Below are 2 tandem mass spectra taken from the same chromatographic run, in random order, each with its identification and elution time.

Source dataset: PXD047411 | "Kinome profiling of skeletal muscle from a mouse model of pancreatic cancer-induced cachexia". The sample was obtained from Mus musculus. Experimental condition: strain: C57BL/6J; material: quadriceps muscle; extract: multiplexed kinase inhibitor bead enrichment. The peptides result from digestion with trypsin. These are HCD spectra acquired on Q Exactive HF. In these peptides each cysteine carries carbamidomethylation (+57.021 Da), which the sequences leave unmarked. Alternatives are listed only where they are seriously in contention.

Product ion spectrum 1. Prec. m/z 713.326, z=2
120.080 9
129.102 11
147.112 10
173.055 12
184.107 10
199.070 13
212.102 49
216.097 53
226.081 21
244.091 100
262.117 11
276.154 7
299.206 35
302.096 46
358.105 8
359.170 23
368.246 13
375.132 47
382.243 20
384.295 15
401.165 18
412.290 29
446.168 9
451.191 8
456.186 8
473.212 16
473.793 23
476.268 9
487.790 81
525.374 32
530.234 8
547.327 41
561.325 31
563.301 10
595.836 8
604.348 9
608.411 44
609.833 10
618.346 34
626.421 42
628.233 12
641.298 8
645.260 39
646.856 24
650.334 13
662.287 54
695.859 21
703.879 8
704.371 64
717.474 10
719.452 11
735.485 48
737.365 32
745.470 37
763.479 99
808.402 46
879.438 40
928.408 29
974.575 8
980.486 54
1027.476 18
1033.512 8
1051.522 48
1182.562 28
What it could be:
- NEMATAASSSSLEK | very high, 99%
Peak annotations: {"y1-18": 129.10, "y1": 147.11, "a2": 216.10, "b2-18": 226.08, "b2": 244.09, "y2": 276.15, "b3-17": 358.11, "b3": 375.13, "b4": 446.17, "y4": 476.27, "y5": 563.30, "y6": 650.33, "y7": 737.37, "y8": 808.40, "y9": 879.44, "y10": 980.49, "y11-18": 1033.51, "y11": 1051.52, "y12": 1182.56}
Recorded at 33.6 min

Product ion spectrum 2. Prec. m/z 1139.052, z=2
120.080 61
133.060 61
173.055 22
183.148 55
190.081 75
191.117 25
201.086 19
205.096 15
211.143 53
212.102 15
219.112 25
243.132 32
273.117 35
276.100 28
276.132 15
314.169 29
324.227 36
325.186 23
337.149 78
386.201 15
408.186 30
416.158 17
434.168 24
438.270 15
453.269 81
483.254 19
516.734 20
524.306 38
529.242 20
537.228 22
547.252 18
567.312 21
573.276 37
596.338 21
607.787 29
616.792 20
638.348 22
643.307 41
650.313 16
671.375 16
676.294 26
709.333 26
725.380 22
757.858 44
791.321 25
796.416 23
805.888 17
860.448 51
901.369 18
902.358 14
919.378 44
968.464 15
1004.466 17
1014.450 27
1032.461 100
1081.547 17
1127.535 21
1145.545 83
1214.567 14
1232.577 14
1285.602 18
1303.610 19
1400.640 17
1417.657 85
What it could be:
- M(ox)QGTLEDQIISANPLLEAFGN | high, 95%
Peak annotations: {"imm(F)": 120.08, "y1": 133.06, "y2-17": 173.06, "int(PL-28)": 183.15, "y2": 190.08, "int(AF-28)": 191.12, "int(EA)": 201.09, "int(FG)": 205.10, "int(PL)": 211.14, "b2-64": 212.10, "int(AF)": 219.11, "int(LE)": 243.13, "int(SAN)": 273.12, "b2": 276.10, "int(AFG)": 276.13, "int(LEA)": 314.17, "int(PLL)": 324.23, "int(NPL)": 325.19, "y3": 337.15, "int(ISAN)": 386.20, "y4": 408.19, "b4-18": 416.16, "b4": 434.17, "int(NPLL)": 438.27, "int(PLLE)": 453.27, "b5-64": 483.25, "int(PLLEA)": 524.31, "b5-18": 529.24, "y5": 537.23, "b5": 547.25, "y6": 650.31, "int(PLLEAF)": 671.38, "b6": 676.29, "b7": 791.32, "y8": 860.45, "b8-18": 901.37, "b8-17": 902.36, "b8": 919.38, "b9-64": 968.46, "a9": 1004.47, "b9-18": 1014.45, "b9": 1032.46, "b10-64": 1081.55, "b10-18": 1127.54, "b10": 1145.55, "b11-18": 1214.57, "b11": 1232.58, "b12-18": 1285.60, "b12": 1303.61, "b13-17": 1400.64, "b13": 1417.66}
Recorded at 126.6 min